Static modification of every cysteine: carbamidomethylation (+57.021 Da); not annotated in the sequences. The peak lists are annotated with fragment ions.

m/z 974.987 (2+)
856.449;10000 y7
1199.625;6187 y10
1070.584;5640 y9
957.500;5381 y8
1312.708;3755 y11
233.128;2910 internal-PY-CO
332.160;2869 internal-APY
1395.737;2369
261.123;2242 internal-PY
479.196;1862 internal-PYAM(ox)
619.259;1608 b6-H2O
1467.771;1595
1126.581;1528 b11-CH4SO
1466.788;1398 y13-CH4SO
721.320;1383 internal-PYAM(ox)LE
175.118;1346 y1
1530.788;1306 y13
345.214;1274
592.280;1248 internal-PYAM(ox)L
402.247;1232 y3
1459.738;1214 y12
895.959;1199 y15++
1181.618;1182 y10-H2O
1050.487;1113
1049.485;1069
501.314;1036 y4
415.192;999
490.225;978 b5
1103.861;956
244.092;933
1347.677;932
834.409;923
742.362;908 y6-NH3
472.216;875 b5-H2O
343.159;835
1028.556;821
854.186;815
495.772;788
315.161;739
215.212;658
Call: SAPYAM(ox)LELTPEEVVQR
Chance of being right: 0.99
Formula: C85H137N21O29S | Calculated monoisotopic mass: 1947.9612 Da | Matched intensity: 78% | Bond coverage: 11 of 16 | Taxon: Homo sapiens | Precursor neutral mass: 1947.959 Da | Residues the ladder does not order: S1-A2, P3-Y4, P11-E13, V15-Q16

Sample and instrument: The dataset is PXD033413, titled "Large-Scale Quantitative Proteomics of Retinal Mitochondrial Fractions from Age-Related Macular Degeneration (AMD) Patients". Sample from Homo sapiens. The sample: material: retinal pigment epithelium, organelle-enriched fraction; clinical group: early AMD (Minnesota Grading System stage 2). Digestion enzyme: trypsin. Instrument = Orbitrap Fusion Lumos.